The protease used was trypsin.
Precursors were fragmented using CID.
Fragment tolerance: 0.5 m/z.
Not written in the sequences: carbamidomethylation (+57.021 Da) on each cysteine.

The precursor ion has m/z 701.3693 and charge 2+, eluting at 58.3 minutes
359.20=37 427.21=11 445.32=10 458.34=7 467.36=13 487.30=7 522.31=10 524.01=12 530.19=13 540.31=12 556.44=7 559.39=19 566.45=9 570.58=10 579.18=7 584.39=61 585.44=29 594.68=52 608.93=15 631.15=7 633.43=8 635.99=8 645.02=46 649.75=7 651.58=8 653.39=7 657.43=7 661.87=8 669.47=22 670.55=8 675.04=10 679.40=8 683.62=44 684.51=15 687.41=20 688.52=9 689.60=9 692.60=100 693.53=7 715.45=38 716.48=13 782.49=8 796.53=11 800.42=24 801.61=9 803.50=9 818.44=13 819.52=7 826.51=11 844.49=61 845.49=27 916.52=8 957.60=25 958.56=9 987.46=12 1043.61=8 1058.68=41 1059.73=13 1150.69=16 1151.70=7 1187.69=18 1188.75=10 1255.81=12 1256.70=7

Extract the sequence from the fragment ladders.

Since the precursor at m/z 701.3693 has charge 2+, its neutral mass is 1400.724 Da.

The y ions, taken from the C-terminus, build up from water plus a proton (19.018):
y(n) 359.20: +340.18 = a gap of unknown composition
y(n) 487.30: +128.10 = K/Q
y(n) 584.39: +97.09 = P
y(n) 715.45: +131.06 = M
y(n) 844.49: +129.04 = E
y(n) 957.60: +113.11 = L/I
y(n) 1058.68: +101.08 = T
y(n) 1187.69: +129.01 = E
Last y -> MH+ (whole peptide): 214.04 = a gap (could be D + V, or L/I + T, in either order)

From the N-terminus, the b series, with one proton (1.007) as its origin:
b(n) 445.32: +444.31 = a gap of unknown composition
b(n) 687.41: +242.09 = a gap (could be E + L/I, or K/Q + N, in either order)
b(n) 818.44: +131.03 = M
b(n) 1043.61: +225.17 = a gap (could be K/Q + P, in either order)
b(n) 1255.81: +212.20 = a gap (could be D + P, or L/I + V, in either order)
MH+ minus water minus the last b ion: 127.91 = K/Q

Combined: (214.04 Da)ETLEMP(K/Q)(212.20 Da)(K/Q). These steps give only the mass of each gap. L stands for leucine or isoleucine, which have the same mass.

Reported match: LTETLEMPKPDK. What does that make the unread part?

- LT: calculated 214.132, observed 214.04
- PD: calculated 212.080, observed 212.20
Total: 1400.722 Da calculated, 1400.724 Da from the precursor.

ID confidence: 99%
Ions assigned:
- 692.60: prec-H2O(2+)
- 584.39: y5
- 844.49: y7
- 594.68: y10(2+)
- 645.02: y11(2+)
- 1058.68: y9
- 715.45: y6
- 359.20: y3
- 585.44: y5 M+1
- 845.49: y7 M+1
- 957.60: y8
- 800.42: b7-H2O
- 669.47: b6-H2O
- 687.41: b6
- 1187.69: y10
- 818.44: b7
- 1059.73: y9 M+1
- 716.48: y6 M+1
- 540.31: b5-H2O
- 1255.81: b11
- 427.21: b4-H2O
- 826.51: y7-H2O
- 522.31: b9(2+)
- 1188.75: y10 M+1
- 445.32: b4
- 958.56: y8 M+1
- 801.61: b7-H2O M+1
- 688.52: b6 M+1
- 566.45: y5-H2O
- 1043.61: b9
- 635.99: y11-H2O(2+)
- 670.55: b6-H2O M+1
- 819.52: b7 M+1
- 1256.70: b11 M+1
- 487.30: y4